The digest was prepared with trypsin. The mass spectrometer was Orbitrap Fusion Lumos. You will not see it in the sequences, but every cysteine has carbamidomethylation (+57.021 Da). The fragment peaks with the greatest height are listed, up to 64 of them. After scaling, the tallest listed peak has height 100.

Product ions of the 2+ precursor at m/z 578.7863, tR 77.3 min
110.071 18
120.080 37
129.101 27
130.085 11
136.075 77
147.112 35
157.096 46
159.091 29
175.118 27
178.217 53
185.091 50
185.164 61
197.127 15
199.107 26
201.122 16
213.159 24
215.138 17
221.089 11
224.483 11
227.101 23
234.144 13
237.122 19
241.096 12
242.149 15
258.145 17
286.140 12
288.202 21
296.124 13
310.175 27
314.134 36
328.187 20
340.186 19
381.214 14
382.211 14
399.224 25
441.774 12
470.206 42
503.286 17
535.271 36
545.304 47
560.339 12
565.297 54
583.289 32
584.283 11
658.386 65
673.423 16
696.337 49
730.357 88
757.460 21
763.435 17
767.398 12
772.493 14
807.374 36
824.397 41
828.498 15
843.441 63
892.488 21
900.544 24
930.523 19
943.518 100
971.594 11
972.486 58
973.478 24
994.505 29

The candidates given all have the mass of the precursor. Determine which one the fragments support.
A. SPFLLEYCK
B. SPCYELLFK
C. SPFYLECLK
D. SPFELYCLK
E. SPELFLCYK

E, SPELFLCYK. Tally of matched b and y ions: 5 for A, 4 for B, 4 for C, 5 for D and 10 for E.

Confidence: 0.99
Explained peaks:
730.357,y5
136.075,immonium Y
843.441,y6
972.486,y7
185.091,b2
157.096,a2
470.206,y3
120.080,immonium F
535.271,y8++
314.134,b3
147.112,y1
583.289,y4
129.101,y1-H2O
310.175,y2
340.186,int(PEL)
503.286,int(ELFL)
296.124,b3-H2O
286.140,a3
130.085,y1-NH3
Looks chimeric with: WAQVLTALQK [z=2] - y5 560.339, y6 673.423, y7 772.493, y8 900.544